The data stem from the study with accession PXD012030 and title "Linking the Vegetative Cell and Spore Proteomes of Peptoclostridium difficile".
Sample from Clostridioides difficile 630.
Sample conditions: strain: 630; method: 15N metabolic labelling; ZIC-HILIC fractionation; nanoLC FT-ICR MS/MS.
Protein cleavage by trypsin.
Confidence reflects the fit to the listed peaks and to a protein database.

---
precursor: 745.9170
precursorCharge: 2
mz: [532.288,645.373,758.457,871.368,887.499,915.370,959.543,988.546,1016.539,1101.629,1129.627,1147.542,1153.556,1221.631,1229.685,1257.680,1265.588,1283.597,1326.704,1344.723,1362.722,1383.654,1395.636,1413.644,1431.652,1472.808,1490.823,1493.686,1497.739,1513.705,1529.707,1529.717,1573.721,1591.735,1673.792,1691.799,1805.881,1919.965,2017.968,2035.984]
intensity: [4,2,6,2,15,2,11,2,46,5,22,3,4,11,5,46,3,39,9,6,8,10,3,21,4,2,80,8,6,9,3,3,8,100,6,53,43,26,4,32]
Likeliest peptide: LRFDILEEIQSK
Match probability: 99%
Modified residues: none; Formula: C67H111N17O21; Intensity explained: 40%; Bonds covered: 9 of 11; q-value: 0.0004; Protein's organism: Clostridioides difficile; Measured neutral mass: 1489.819 Da; Residues whose order the peaks leave open: L1-R2, F3-D4
Explained peaks: y8 = 959.543 | y10 = 1221.631 | b4 = 532.288 | b5 = 645.373 | b6 = 758.457 | b7 = 887.499 | b8 = 1016.539 | b9 = 1129.627 | b10 = 1257.680 | b11 = 1344.723 | b11-H2O = 1326.704 | a8 = 988.546 | a9 = 1101.629 | a10 = 1229.685 | prec = 1490.823